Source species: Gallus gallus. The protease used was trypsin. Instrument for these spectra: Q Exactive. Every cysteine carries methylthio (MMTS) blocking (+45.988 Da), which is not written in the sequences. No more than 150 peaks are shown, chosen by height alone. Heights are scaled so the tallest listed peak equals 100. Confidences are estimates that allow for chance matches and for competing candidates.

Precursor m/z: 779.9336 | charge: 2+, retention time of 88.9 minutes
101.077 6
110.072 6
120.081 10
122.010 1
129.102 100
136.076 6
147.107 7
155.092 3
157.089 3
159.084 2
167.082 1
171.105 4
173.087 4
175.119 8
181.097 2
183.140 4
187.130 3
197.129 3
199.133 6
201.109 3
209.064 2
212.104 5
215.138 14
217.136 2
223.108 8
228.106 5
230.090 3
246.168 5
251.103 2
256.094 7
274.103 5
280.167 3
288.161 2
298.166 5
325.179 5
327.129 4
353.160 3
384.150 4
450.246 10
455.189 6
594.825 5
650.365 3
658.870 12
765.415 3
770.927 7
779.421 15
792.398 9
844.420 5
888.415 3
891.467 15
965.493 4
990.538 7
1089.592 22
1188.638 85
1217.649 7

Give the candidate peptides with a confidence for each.
ELKPTVVNLDFQR
Assignment confidence: almost certain, 99%

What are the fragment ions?
120.081 F immonium; 175.119 y1; 215.138 a2; 450.246 y3; 594.825 y10++; 658.870 y11++; 770.927 prec-H2O++; 792.398 y6; 891.467 y7; 990.538 y8; 1188.638 y10

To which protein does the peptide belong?
Acid ceramidase (ASAH1, R4GH41), residues 181 to 193 (other genes whose proteins hold it: 1).

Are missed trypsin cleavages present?
Zero missed sites.